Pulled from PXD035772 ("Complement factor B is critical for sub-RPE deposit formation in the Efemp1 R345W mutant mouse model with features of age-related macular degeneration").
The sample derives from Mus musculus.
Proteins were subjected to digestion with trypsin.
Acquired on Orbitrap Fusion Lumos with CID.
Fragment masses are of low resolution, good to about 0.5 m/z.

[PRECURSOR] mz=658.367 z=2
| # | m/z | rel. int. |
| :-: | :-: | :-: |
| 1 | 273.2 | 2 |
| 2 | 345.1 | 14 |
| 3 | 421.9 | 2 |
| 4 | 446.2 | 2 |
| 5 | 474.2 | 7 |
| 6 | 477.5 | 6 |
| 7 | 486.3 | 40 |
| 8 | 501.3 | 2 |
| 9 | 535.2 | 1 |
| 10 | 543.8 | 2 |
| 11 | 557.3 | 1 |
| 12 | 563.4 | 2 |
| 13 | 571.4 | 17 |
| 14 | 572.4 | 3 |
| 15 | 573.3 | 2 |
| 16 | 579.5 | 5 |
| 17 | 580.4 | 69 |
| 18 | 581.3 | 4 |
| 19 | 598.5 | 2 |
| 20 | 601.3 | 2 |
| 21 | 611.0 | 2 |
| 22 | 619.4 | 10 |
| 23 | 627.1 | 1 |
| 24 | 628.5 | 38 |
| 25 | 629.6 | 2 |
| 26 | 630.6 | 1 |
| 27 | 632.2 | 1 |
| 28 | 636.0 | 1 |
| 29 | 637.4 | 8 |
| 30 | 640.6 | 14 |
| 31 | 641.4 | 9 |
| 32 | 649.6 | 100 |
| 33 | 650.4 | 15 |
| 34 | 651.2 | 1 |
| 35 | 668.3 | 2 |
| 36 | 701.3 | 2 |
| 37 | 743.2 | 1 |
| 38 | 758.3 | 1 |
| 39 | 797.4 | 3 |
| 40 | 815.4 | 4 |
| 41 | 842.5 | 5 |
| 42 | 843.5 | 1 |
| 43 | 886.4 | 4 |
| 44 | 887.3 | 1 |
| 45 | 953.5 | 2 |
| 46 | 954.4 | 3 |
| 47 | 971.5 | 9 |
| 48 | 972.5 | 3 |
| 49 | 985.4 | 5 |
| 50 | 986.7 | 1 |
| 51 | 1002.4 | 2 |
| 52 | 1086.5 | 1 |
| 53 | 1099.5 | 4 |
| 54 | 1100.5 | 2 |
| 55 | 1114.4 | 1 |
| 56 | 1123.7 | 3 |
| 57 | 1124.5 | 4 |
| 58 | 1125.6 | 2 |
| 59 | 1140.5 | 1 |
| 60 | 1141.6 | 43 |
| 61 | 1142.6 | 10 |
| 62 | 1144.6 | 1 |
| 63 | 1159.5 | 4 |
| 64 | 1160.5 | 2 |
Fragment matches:
y7 842.5
y7++ 421.9
y8 +E 971.5
y8++ 486.3
b1 +(+229.16)-D 345.1
b2 +E 474.2
b5 +VQN 815.4
b6 +A 886.4
b7 +V 985.4
b8 +R 1141.6
b8++ 571.4
y8-H2O 953.5
y8-NH3 954.4
b5-H2O 797.4
b8-H2O 1123.7
b8-NH3 1124.5
precursor-H2O++ 649.6
y7 isotope 843.5
b6 isotope 887.3
y8 isotope 972.5
b8-NH3 isotope 1125.6
b8 isotope 1142.6
Interpretation: (+229.16)-DEVQNAVRR 0.99
PTMs: a TMT 6/10/11-plex tag on the N-terminus
Monoisotopic mass: 1314.7207 Da
Matched intensity: 55%
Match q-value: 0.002
Measured neutral mass: 1314.719 Da